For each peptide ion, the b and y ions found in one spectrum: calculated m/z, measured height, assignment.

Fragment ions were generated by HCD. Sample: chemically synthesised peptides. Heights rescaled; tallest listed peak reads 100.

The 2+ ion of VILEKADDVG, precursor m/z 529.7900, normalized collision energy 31
<peaks>
175.108   15 "y2"
213.160   75 "b2"
326.244   4 "b3"
423.714   1 "y8^2+"
442.740   6 "b8^2+"
583.381   1 "b5"
604.294   14 "y6"
654.419   2 "b6"
733.336   20 "y7"
769.445   3 "b7"
846.420   100 "y8"
884.472   47 "b8"
959.504   9 "y9"
</peaks>

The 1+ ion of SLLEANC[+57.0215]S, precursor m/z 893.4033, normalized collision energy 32
<peaks>
201.123   100 "b2"
266.081   86 "y2"
314.207   71 "b3"
380.123   33 "y3"
443.250   36 "b4"
451.161   9 "y4"
514.287   26 "b5"
580.203   11 "y5"
628.330   13 "b6"
693.287   8 "y6"
788.361   19 "b7"
</peaks>

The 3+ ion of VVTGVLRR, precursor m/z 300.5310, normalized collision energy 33
<peaks>
175.119   100 "y1"
199.144   5 "b2"
300.701   22 "y5^2+"
331.220   4 "y2"
351.224   63 "y6^2+"
400.759   25 "y7^2+"
444.304   19 "y3"
543.373   4 "y4"
600.394   12 "y5"
701.442   6 "y6"
</peaks>

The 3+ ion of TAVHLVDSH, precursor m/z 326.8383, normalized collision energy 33
<peaks>
156.077   100 "y1"
173.092   6 "b2"
243.109   65 "y2"
354.177   40 "y6^2+"
358.136   33 "y3"
403.711   3 "y7^2+"
409.219   5 "b4"
457.204   31 "y4"
570.288   32 "y5"
707.347   6 "y6"
</peaks>

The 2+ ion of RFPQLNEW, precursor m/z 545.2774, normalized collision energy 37
<peaks>
205.097   57 "y1"
265.148   7 "b4^2+"
304.177   48 "b2"
334.140   2 "y2"
401.230   5 "b3"
443.233   7 "b7^2+"
529.288   100 "b4"
642.372   41 "b5"
756.415   57 "b6"
885.458   48 "b7"
</peaks>

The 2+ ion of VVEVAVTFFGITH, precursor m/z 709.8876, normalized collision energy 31
<peaks>
156.077   31 "y1"
199.144   90 "b2"
257.124   52 "y2"
328.187   100 "b3"
370.208   9 "y3"
427.230   34 "y4"
498.292   25 "b5"
574.298   35 "y5"
721.367   31 "y6"
822.414   68 "y7"
921.483   43 "y8"
992.520   65 "y9"
1091.588   20 "y10"
1220.631   32 "y11"
</peaks>

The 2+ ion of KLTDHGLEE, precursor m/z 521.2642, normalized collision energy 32
<peaks>
148.060   57 "y1"
277.103   37 "y2"
326.674   50 "b6^2+"
383.216   30 "b7^2+"
447.738   100 "b8^2+"
458.261   24 "b4"
584.267   31 "y5"
595.320   39 "b5"
652.341   46 "b6"
765.425   48 "b7"
800.342   98 "y7"
894.468   20 "b8"
913.426   83 "y8"
</peaks>

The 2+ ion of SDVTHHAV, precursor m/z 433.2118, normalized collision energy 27
<peaks>
118.086   29 "y1"
189.123   31 "y2"
203.066   67 "b2"
282.648   8 "y5^2+"
302.135   14 "b3"
326.182   57 "y3"
332.182   73 "y6^2+"
339.154   20 "b6^2+"
374.672   48 "b7^2+"
389.696   35 "y7^2+"
403.182   7 "b4"
463.241   40 "y4"
540.241   11 "b5"
564.289   100 "y5"
663.357   69 "y6"
677.300   28 "b6"
778.384   16 "y7"
</peaks>

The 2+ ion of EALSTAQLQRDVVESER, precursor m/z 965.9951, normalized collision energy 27
<peaks>
175.119   67 "y1"
391.194   67 "y3"
718.373   67 "y6"
901.474   100 "y16^2+"
1213.617   67 "b11"
1540.797   67 "b14"
1756.871   33 "b16"
</peaks>

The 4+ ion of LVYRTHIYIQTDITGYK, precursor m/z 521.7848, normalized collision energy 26
<peaks>
147.113   21 "y1"
213.160   7 "b2"
234.626   9 "y4^2+"
291.168   5 "y5^2+"
310.176   6 "y2"
367.198   36 "y3"
385.719   6 "b6^2+"
399.206   1 "y7^2+"
429.912   5 "b10^3+"
442.261   20 "b7^2+"
468.245   100 "y4"
523.793   55 "b8^2+"
573.314   5 "b14^3+"
580.335   45 "b9^2+"
581.329   54 "y5"
644.364   34 "b10^2+"
694.888   7 "b11^2+"
696.356   22 "y6"
726.380   4 "y12^2+"
752.401   55 "b12^2+"
770.431   9 "b6"
797.404   21 "y7"
883.515   11 "b7"
1046.578   6 "b8"
1159.662   5 "b9"
</peaks>

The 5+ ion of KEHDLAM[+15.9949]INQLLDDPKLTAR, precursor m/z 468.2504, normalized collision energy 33
<peaks>
175.119   15 "y1"
246.156   5 "y2"
258.145   2 "b2"
281.134   3 "b7^3+"
294.695   5 "y5^2+"
312.161   5 "b5^2+"
343.221   100 "y6^2+"
347.204   17 "y3"
347.680   24 "b6^2+"
395.204   2 "b3"
400.735   7 "y7^2+"
421.197   43 "b7^2+"
458.248   22 "y8^2+"
460.288   45 "y4"
477.739   8 "b8^2+"
510.231   4 "b4"
514.790   43 "y9^2+"
534.761   15 "b9^2+"
571.332   15 "y10^2+"
588.383   23 "y5"
598.790   15 "b10^2+"
623.315   5 "b5"
635.362   2 "y11^2+"
685.436   34 "y6"
694.352   10 "b6"
800.462   5 "y7"
841.387   10 "b7"
915.489   9 "y8"
954.471   2 "b8"
1028.573   2 "y9"
1068.514   2 "b9"
</peaks>

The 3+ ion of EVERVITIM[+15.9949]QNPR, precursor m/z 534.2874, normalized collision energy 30
<peaks>
229.118   9 "b2"
331.158   9 "y5^2+"
386.215   9 "y3"
387.700   9 "y6^2+"
414.235   5 "b7^2+"
438.224   3 "y7^2+"
514.273   80 "y4"
613.330   14 "b5"
622.351   8 "y10^2+"
661.309   100 "y5"
686.872   42 "y11^2+"
726.414   17 "b6"
736.406   6 "y12^2+"
774.393   25 "y6"
827.462   30 "b7"
875.440   29 "y7"
940.546   9 "b8"
</peaks>

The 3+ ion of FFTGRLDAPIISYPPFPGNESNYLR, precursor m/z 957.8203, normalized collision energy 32
<peaks>
175.119   4 "y1"
295.144   2 "b2"
503.261   10 "b9^2+"
525.254   13 "y9^2+"
559.803   3 "b10^2+"
598.788   4 "y10^2+"
616.345   1 "b11^2+"
647.315   4 "y11^2+"
652.341   5 "y5"
659.861   1 "b12^2+"
695.841   100 "y12^2+"
781.384   2 "y6"
837.425   12 "b7"
838.446   5 "b15^2+"
895.427   1 "y7"
908.462   14 "b8"
952.448   4 "y8"
1049.501   28 "y9"
1118.599   13 "b10"
1196.569   6 "y10"
1231.683   3 "b11"
1293.622   23 "y11"
1318.715   7 "b12"
1390.675   52 "y12"
1481.779   17 "b13"
1640.770   2 "y14"
</peaks>

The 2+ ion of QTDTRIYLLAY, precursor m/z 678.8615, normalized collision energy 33
<peaks>
182.081   100 "y1"
230.114   7 "b2"
253.118   67 "y2"
358.190   6 "b6^2+"
366.202   5 "y3"
439.722   26 "b7^2+"
496.264   23 "b8^2+"
552.806   5 "b9^2+"
588.325   2 "b10^2+"
715.373   20 "b6"
878.437   34 "b7"
991.521   86 "b8"
1012.583   6 "y8"
1104.605   44 "b9"
1127.609   12 "y9"
1175.642   16 "b10"
1228.657   5 "y10"
</peaks>